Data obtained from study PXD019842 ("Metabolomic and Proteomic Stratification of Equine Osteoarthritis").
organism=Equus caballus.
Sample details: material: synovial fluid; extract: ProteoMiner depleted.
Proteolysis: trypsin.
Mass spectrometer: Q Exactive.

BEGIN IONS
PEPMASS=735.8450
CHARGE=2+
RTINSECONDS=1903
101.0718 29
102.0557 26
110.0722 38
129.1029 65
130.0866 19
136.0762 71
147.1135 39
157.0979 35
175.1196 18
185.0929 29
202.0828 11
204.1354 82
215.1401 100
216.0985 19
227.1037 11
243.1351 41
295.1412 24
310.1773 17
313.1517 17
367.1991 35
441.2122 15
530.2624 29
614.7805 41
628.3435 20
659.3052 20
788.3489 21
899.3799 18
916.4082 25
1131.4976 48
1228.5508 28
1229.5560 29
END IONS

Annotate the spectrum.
{"147.1135": "y1", "204.1354": "y2", "367.1991": "y3", "530.2624": "y4", "659.3052": "y5", "788.3489": "y6", "916.4082": "y7", "1131.4976": "y9", "1228.5508": "y10", "614.7805": "y10++", "243.1351": "b2", "129.1029": "y1-H2O", "130.0866": "y1-NH3", "899.3799": "y7-NH3", "215.1401": "a2", "157.0979": "internal PS-CO", "185.0929": "internal PS", "216.0985": "internal SQ", "227.1037": "internal EP", "295.1412": "internal PSQ-H2O", "313.1517": "internal PSQ", "441.2122": "internal PSQQ", "101.0718": "imm. Q", "102.0557": "imm. E", "136.0762": "imm. Y", "1229.5560": "y10 isotope"}

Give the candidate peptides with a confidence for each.
1) LEPSQQEEYYGK [very strong, 99%]

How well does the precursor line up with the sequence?
Using the theoretical m/z of 735.8410, one obtains an error of +5.4 ppm.

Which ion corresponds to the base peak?
The ion a2 gives the peak at m/z 215.1401; it corresponds to the first 2 residues (LE), charge 1+, minus CO.

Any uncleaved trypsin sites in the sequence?
Zero missed sites.